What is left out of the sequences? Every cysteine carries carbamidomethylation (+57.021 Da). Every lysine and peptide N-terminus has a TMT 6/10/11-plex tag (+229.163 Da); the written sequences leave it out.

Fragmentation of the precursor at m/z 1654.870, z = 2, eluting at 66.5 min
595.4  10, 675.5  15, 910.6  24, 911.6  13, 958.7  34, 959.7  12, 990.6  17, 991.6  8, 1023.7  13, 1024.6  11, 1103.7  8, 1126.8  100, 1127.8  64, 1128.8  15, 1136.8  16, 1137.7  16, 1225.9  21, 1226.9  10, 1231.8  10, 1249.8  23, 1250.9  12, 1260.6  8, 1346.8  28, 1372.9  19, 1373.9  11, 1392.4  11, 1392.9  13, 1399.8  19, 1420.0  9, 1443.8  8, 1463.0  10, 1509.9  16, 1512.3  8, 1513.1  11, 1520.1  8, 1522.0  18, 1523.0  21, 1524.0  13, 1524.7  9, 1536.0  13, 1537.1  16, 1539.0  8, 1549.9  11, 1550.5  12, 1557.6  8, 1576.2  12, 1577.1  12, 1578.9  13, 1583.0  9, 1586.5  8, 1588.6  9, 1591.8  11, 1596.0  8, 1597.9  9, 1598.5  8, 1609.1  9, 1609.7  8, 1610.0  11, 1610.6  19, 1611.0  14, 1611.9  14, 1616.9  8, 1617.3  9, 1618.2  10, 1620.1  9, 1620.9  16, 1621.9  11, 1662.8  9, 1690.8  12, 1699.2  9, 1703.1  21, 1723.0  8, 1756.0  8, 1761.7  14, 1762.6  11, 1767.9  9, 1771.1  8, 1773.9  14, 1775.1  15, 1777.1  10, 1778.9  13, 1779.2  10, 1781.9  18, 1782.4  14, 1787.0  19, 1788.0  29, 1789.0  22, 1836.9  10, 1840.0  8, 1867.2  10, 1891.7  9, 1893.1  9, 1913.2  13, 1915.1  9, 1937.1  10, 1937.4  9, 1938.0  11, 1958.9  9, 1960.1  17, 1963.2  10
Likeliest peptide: IVSSASTDLQDYTYYFVPAPWLSVK
Match confidence: very high, 99%
Modifications: only the fixed ones; Formula: C151[13C]8H236N30[15N]2O44; Cleavages seen: 12 of 24; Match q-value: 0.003; Protein's organism: Mus musculus
Explained peaks: 675.5 = y4, 958.7 = y6, 959.7 = y6 isotope, 990.6 = b8, 991.6 = b8 isotope, 1103.7 = b9, 1126.8 = y8, 1127.8 = y8 isotope, 1225.9 = y9, 1226.9 = y9 isotope, 1231.8 = b10, 1346.8 = b11, 1372.9 = y10, 1373.9 = y10 isotope, 1509.9 = b12, 1536.0 = y11, 1611.0 = b13, 1611.9 = b13 isotope, 1756.0 = b14-H2O, 1773.9 = b14, 1775.1 = b14 isotope, 1937.1 = b15, 1963.2 = y14

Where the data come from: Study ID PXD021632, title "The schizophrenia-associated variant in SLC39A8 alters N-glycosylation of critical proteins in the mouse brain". The sample was sourced from Mus musculus. The study asks whether the schizophrenia-associated A391T variant of the manganese transporter SLC39A8 changes protein N-glycosylation in the brain, using homozygous knock-in mice compared with wild type. Cortex N-glycopeptides from several mice were enriched, TMT-labelled, pooled and fractionated by high-pH reversed phase. These runs are fractions of one multiplexed pool. Enzyme: trypsin. Note that the data were acquired on Orbitrap Fusion Lumos with CID fragmentation. Low-resolution MS/MS; allow 0.5 m/z on fragment masses.